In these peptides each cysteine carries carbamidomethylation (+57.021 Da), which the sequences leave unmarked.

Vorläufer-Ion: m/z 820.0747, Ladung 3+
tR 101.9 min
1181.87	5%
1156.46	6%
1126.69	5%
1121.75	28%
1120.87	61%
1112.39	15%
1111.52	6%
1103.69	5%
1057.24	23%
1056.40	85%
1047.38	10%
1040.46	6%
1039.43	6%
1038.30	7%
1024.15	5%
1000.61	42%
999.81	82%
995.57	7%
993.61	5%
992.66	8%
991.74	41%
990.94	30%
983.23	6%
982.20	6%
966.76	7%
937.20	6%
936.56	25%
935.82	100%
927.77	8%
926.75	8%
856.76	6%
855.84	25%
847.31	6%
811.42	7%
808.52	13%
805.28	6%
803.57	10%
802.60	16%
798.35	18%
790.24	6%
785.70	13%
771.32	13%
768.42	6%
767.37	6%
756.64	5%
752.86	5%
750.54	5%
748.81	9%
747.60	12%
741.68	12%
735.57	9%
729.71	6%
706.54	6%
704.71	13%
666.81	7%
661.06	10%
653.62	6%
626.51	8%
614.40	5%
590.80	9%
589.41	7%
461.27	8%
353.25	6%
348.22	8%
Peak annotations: [(802.60, "y7"), (590.80, "y10 2+"), (626.51, "y11 2+"), (798.35, "y14 2+"), (855.84, "y15 2+"), (935.82, "y16 2+"), (999.81, "y17 2+"), (1056.40, "y18 2+"), (704.71, "y18 3+"), (1120.87, "y19 2+"), (771.32, "y20 3+"), (348.22, "b3"), (461.27, "b4"), (589.41, "b5"), (747.60, "b13 2+ or y19 3+"), (803.57, "y7 M+1")]
Putative IDs:
  FAELQCDETLANTYNHAILVK[+8.0142] (confidence 0.99)
PTMs: a heavy SILAC label on K21
Monoisotopic mass: 2457.2090 Da
Share of listed intensity explained: 49%
Backbone bonds with an ion: 10 of 20
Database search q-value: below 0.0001
Protein: Putative glycosyltransferase TagX (tagX, Q99VX6)
Protein positions: 168-188
Organism: Staphylococcus aureus
Neutral mass: 2457.202 Da

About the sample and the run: This one is from Staphylococcus aureus subsp. aureus str. Newman. Protease for the digest: trypsin. Fragmentation method: CID. Low-resolution MS/MS; allow 0.5 m/z on fragment masses.